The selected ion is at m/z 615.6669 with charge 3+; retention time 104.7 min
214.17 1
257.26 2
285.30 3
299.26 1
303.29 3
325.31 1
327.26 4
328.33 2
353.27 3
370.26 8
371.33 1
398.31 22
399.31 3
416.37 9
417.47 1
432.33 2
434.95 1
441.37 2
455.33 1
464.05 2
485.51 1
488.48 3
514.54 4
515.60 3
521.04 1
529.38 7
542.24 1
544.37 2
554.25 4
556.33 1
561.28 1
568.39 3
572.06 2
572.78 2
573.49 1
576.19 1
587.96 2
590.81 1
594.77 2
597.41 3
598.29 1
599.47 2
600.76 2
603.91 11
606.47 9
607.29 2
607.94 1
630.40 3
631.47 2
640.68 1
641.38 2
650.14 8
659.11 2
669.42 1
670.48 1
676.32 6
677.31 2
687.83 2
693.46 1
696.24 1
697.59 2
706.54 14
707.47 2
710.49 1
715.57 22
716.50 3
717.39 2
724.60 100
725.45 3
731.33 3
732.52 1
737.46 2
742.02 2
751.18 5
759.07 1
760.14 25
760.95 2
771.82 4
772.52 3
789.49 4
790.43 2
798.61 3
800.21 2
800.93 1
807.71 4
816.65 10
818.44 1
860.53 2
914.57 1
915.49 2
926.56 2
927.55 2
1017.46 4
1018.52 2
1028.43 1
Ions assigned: none
Leading candidate: unknown

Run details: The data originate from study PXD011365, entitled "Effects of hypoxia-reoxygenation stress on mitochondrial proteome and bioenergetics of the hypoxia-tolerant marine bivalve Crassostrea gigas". organism=Magallana gigas. The sample: material: gill mitochondria; extract: phosphoprotein-enriched mitochondrial proteins. Proteins were proteolysed with trypsin. For these spectra the fragmentation method was CID. Fragments were measured at unit resolution, so match them within 0.5 m/z.